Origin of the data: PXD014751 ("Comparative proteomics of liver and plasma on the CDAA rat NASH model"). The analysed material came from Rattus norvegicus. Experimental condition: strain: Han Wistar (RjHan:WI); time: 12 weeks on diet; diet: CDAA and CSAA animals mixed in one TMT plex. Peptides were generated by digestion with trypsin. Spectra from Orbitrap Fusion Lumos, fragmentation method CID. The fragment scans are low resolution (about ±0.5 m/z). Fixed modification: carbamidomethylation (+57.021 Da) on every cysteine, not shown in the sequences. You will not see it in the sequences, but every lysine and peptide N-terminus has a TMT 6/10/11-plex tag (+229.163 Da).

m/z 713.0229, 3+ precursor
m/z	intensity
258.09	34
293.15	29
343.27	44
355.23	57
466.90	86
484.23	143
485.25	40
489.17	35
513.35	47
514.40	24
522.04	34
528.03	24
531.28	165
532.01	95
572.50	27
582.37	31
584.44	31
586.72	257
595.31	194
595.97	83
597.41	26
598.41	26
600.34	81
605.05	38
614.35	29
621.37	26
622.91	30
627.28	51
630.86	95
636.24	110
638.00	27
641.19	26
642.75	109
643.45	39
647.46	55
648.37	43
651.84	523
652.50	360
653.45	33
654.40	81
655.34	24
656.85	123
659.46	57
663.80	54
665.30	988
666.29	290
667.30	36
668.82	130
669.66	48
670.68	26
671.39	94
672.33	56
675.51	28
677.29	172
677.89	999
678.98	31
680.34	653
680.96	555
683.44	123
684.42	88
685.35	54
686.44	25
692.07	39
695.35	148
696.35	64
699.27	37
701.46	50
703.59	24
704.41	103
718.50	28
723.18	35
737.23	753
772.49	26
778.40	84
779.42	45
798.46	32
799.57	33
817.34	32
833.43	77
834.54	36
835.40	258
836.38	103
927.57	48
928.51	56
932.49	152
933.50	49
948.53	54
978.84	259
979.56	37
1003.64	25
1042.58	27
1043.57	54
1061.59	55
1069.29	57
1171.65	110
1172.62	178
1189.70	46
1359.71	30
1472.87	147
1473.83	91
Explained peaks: 665.30 y5 | 778.40 y6 +I | 835.40 y7 +G | 948.53 y8 +L | 343.27 b1 +L | 718.50 b4 +M(+15.99)DL | 833.43 b5 +D | 932.49 b6 +V | 466.90 b6²⁺ | 1061.59 b7 +E | 531.28 b7²⁺ | 1189.70 b8 +Q | 595.31 b8²⁺ | 651.84 b9²⁺ +L | 1359.71 b10 +G | 680.34 b10²⁺ | 1472.87 b11 +I | 737.23 b11²⁺ | 978.84 b15²⁺ | 293.15 y2-H2O | 817.34 y7-H2O | 1043.57 b7-H2O | 1171.65 b8-H2O | 1172.62 b8-NH3 | 671.39 b10-H2O²⁺ | 666.29 y5 iso1 | 779.42 y6 iso1 | 834.54 b5 iso1 | 836.38 y7 iso1 | 933.50 b6 iso1 | 1473.83 b11 iso1
What it could be: {"LM(+15.99)DLDVEQLGIPEQEY": 0.99}
Calculated monoisotopic mass: 2136.0499 Da; Precursor mass error: -1.4 ppm; Intensity explained: 50%; Bonds covered: 10 of 15; Protein: Proliferating cell nuclear antigen (Pcna, P04961); Position in protein: 118-133; Taxon: Rattus norvegicus; Order taken from the database: M2-L4, P12-E15